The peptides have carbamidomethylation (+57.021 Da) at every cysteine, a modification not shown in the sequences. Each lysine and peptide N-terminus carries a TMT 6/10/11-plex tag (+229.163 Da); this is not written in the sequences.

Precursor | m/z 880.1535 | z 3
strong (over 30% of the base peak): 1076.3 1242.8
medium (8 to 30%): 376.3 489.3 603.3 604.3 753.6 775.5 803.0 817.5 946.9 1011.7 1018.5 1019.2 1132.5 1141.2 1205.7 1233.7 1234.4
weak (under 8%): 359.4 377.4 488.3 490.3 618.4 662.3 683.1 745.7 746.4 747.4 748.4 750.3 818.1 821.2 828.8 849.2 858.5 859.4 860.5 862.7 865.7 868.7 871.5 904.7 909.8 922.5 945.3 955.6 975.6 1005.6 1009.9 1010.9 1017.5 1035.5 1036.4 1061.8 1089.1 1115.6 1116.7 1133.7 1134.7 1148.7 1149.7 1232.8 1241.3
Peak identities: 376.3 y1 | 489.3 y2 | 618.4 y3 | 747.4 y4 | 1005.6 y6 | 803.0 y9^2+ | 1076.3 y14^2+ | 488.3 b2 | 603.3 b3 | 750.3 b4 | 922.5 b6 | 1035.5 b7 | 1148.7 b8 | 753.6 b9^2+ | 817.5 b10^2+ | 946.9 b12^2+ | 858.5 y5-H2O | 1115.6 y7-H2O | 1017.5 b7-H2O | 1018.5 y13^2+ or b7-NH3 | 377.4 y1 M+1 | 490.3 y2 M+1 | 604.3 b3 M+1 | 748.4 y4 M+1 | 1036.4 b7 M+1 | 1149.7 b8 M+1
Possible identities:
1. EEDFATLLKQEEEEIK, 99%
Formula: C109[13C]12H195N22[15N]3O39; Precursor error: +1.1 ppm; Bond coverage: 12 of 15; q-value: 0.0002; Source protein: T-complex protein 1 subunit gamma (PAPYR_254, A0ABQ8UV95); Position in protein: 272-287; Neutral mass: 2637.439 Da

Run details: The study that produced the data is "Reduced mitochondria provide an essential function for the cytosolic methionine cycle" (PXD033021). Sampled organism(s): Paratrimastix pyriformis. Sample conditions: material: cells; tmt channels: differential centrifugation subcellular fractions (LOPIT). The sample was digested using trypsin. The instrument was Orbitrap Fusion, and the fragmentation method was CID. Low-resolution MS/MS; allow 0.5 m/z on fragment masses.